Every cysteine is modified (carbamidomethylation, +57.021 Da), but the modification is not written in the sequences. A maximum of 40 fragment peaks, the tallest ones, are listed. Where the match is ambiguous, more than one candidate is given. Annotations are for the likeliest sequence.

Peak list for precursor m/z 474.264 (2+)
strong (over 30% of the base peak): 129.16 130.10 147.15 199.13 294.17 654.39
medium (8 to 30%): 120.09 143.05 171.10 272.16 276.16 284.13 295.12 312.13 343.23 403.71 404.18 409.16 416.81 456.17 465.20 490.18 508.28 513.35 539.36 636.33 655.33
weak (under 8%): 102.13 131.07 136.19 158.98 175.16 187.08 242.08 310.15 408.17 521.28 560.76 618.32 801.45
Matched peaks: 147.15 (y1 +K) | 294.17 (y2 +F) | 408.17 (y3 +N) | 521.28 (y4 +L) | 199.13 (b2 +TP) | 654.39 (b6) | 801.45 (b7 +F) | 129.16 (y1-H2O) | 276.16 (y2-H2O) | 409.16 (b4-H2O) | 636.33 (b6-H2O) | 171.10 (a2) | 465.20 (parent-H2O^2) | 120.09 (immonium F) | 655.33 (b6+i)
Candidate sequences:
- TPDLLNFK [70%]
- TPLDLNFK [30%]
The order of two neighbouring residues is in doubt.
Measured neutral mass: 946.513 Da

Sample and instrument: Proteins were digested with trypsin. Acquired on Orbitrap Fusion. Fragment m/z values are accurate only to about 0.5.